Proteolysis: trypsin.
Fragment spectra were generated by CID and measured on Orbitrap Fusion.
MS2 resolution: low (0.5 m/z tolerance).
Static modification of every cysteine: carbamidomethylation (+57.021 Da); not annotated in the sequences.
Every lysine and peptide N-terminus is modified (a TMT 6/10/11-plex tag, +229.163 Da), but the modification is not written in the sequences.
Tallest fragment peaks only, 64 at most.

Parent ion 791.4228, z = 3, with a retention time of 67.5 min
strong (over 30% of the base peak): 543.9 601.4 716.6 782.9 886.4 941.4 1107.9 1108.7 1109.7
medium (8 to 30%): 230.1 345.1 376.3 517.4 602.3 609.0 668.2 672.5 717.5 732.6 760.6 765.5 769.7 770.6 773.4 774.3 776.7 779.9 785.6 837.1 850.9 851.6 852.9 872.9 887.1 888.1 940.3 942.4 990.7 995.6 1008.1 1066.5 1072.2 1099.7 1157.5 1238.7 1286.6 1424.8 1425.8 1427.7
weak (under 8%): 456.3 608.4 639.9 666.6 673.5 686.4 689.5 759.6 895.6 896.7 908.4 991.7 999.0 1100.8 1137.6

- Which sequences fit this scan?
  YTSSSADSEEGKAPQK
Assignment confidence: 0.99
Not ruled out: none in contention

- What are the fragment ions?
  716.6	y9++
941.4	b7+
601.4	y3+
543.9	y6++
886.4	b13++
672.5	y4+ or b11++
990.7	y15++
940.3	y14++
850.9	b12++
942.4	b7+ isotope
602.3	y3+ isotope
785.6	prec-H2O+++
376.3	y1+
1286.6	b10+
1157.5	b9+
852.9	y12++
668.2	b4+
608.4	y7++
999.0	b15++

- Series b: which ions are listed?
  b4, b7, b9, b10, b12, b13 and b15.

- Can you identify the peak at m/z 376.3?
  What appears at m/z 376.3 is y1+, namely the last residue (K), charge 1+.

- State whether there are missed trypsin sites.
  Missed cleavages: 1; C-terminal to K12.

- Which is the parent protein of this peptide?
  Teneurin-4 (TENM4, Q6N022), residues 22 to 37.